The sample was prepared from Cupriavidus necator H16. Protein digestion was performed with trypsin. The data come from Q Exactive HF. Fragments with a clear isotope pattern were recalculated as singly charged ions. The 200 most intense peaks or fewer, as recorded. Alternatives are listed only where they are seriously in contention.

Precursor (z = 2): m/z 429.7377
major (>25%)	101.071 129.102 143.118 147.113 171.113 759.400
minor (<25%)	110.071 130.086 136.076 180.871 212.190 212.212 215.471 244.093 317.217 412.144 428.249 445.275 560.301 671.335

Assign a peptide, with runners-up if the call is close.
{"VAQDQGIK": "near certain, 99%"}

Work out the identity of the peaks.
y1+ at 147.113, y3+ at 317.217, y4+ at 445.275, y5+ at 560.301, y7+ at 759.400, b2+ at 171.113, y1-H2O+ at 129.102, y1-NH3+ at 130.086, y6-NH3+ at 671.335, a2+ at 143.118, int. QD at 244.093, imm(Q) at 101.071

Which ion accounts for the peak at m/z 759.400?
m/z 759.400 is labelled y7+, which refers to the last 7 residues (AQDQGIK), charge 1+.

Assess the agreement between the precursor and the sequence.
We calculate m/z 429.7376, so the error is +0.2 ppm.

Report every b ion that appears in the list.
b2.

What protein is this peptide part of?
Small ribosomal subunit protein uS11 (rpsK, Q0K643), residues 76 to 83.